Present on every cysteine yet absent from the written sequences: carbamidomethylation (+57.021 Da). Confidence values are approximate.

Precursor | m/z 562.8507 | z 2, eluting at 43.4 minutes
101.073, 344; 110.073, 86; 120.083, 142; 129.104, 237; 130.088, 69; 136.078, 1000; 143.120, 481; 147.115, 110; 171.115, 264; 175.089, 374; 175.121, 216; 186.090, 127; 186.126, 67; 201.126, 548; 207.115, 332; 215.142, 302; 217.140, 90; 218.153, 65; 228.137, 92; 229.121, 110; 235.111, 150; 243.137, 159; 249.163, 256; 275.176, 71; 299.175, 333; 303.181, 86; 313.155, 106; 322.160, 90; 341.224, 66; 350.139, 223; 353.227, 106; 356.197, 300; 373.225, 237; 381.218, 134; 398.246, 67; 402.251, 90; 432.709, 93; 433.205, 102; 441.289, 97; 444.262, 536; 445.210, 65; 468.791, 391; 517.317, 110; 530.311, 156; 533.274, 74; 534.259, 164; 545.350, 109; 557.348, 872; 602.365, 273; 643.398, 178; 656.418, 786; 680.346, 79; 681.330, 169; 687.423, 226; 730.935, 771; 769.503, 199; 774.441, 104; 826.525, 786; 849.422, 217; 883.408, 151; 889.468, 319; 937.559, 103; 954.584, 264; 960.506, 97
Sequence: AVQGLVIAPTR
Confidence: firm, 99%
Modified residues: none | Molecular formula: C50H89N15O14 | Precursor error: +13.8 ppm | Bonds covered: 8 of 10 | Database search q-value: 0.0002 | From protein: DEAD-box ATP-dependent RNA helicase CshA (cshA, A0AAW9JPV5) | Residues: 69-79 | Protein's organism: Carnobacterium maltaromaticum | Precursor neutral mass: 1123.687 Da
Assigned peaks:
101.073, 344 <Q immonium>; 110.073, 86 <unassigned>; 120.083, 142 <unassigned>; 129.104, 237 <unassigned>; 130.088, 69 <unassigned>; 136.078, 1000 <unassigned>; 143.120, 481 <a2>; 147.115, 110 <unassigned>; 171.115, 264 <b2>; 175.089, 374 <unassigned>; 175.121, 216 <y1>; 186.090, 127 <unassigned>; 186.126, 67 <unassigned>; 201.126, 548 <unassigned>; 207.115, 332 <unassigned>; 215.142, 302 <unassigned>; 217.140, 90 <unassigned>; 218.153, 65 <unassigned>; 228.137, 92 <unassigned>; 229.121, 110 <unassigned>; 235.111, 150 <unassigned>; 243.137, 159 <unassigned>; 249.163, 256 <unassigned>; 275.176, 71 <unassigned>; 299.175, 333 <b3>; 303.181, 86 <unassigned>; 313.155, 106 <unassigned>; 322.160, 90 <unassigned>; 341.224, 66 <unassigned>; 350.139, 223 <unassigned>; 353.227, 106 <unassigned>; 356.197, 300 <b4>; 373.225, 237 <y3>; 381.218, 134 <unassigned>; 398.246, 67 <internal VQGL>; 402.251, 90 <unassigned>; 432.709, 93 <unassigned>; 433.205, 102 <unassigned>; 441.289, 97 <unassigned>; 444.262, 536 <y4>; 445.210, 65 <unassigned>; 468.791, 391 <y9-H2O 2+>; 517.317, 110 <unassigned>; 530.311, 156 <unassigned>; 533.274, 74 <unassigned>; 534.259, 164 <unassigned>; 545.350, 109 <unassigned>; 557.348, 872 <y5>; 602.365, 273 <unassigned>; 643.398, 178 <unassigned>; 656.418, 786 <y6>; 680.346, 79 <unassigned>; 681.330, 169 <unassigned>; 687.423, 226 <unassigned>; 730.935, 771 <unassigned>; 769.503, 199 <y7>; 774.441, 104 <unassigned>; 826.525, 786 <y8>; 849.422, 217 <unassigned>; 883.408, 151 <unassigned>; 889.468, 319 <unassigned>; 937.559, 103 <y9-NH3>; 954.584, 264 <y9>; 960.506, 97 <unassigned>
Likely co-fragmented peptide: YADMLQVGAR (2+), giving b2 (235.111), y3 (303.181), b3 (350.139), y4 (402.251), y5 (530.311), y6 (643.398), y7 (774.441), y8 (889.468), y9 (960.506)

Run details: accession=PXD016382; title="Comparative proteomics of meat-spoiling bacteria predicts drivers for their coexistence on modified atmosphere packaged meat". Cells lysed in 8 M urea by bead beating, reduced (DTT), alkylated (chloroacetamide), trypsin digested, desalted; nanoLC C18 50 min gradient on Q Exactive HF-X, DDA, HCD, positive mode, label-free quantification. Sample conditions: material: bacterial cells; medium: meat simulation medium; time: exponential growth phase. Proteins were cut into peptides with trypsin. Note that the data were acquired on Q Exactive HF-X with HCD fragmentation.